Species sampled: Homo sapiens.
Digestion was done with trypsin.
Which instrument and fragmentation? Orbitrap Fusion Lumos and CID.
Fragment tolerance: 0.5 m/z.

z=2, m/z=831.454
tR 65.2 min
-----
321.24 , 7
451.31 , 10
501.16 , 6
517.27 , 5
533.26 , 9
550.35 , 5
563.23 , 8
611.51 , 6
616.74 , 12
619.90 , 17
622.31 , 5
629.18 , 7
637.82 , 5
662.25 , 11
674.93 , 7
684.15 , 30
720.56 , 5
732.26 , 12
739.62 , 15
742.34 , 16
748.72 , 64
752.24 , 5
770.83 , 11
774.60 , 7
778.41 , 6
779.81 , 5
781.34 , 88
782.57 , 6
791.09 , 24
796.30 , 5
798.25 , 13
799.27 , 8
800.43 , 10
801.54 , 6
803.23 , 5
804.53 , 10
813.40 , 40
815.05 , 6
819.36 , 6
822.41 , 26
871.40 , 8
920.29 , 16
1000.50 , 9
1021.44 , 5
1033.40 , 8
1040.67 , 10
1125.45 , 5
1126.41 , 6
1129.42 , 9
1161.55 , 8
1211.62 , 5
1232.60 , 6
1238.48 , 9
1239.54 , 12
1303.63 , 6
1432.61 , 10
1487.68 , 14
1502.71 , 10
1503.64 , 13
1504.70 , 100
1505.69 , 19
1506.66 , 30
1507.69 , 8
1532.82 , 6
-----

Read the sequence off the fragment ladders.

The precursor at m/z 831.454, charge 2+, has a neutral mass of 1660.893 Da.

From a start of water plus a proton (19.018), the y ions read from the C-terminal end:
y? 501.16: +482.14 = residues left unassigned
y? 629.18: +128.02 = Q
y? 742.34: +113.16 = L/I
y? 871.40: +129.06 = E
y? 1000.50: +129.10 = E
y? 1129.42: +128.92 = E
The whole peptide (MH+) lies 532.48 above the last y ion, matching a gap that may be D + L/I, or E + V, or M + P, or N + N, after taking off the terminal +304.21 (this step gives no order)

From the N-terminus, the b series, with one proton (1.007) as its origin:
b? 533.26: +532.25 = a gap that may be D + L/I, or E + V, or M + P, or N + N, after taking off the terminal +304.21 (this step gives no order)
b? 662.25: +128.99 = E
b? 920.29: +258.04 = perhaps E + E
b? 1033.40: +113.11 = L/I
b? 1161.55: +128.15 = Q
b? 1232.60: +71.05 = A
b? 1303.63: +71.03 = A
b? 1487.68: +184.05 = a gap that may be A + L/I, or P + S (this step gives no order)
Beyond the last b ion, up to the whole peptide (MH+, less water): 156.21 = R

That gives <532.25>EEELQAA<184.05>R; these steps do not settle the rest. L is written for L/I.

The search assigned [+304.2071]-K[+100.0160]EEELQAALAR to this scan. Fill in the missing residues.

The gap of 532.25 is [+304.2071]-K[+100.0160], calculated 532.318.
The gap of 184.05 is LA, calculated 184.121.
Calculated mass 1660.896 Da; observed 1660.893 Da.

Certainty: strong
Peak identities:
- y5+, 501.16
- y6+, 629.18
- y7+, 742.34
- y8+, 871.40
- y9+, 1000.50
- y10+, 1129.42
- b1+, 533.26
- b2+, 662.25
- b4+, 920.29
- b5+, 1033.40
- b5++, 517.27
- b6+, 1161.55
- b7+, 1232.60
- b7++, 616.74
- b8+, 1303.63
- b10+, 1487.68
- parent-H2O++, 822.41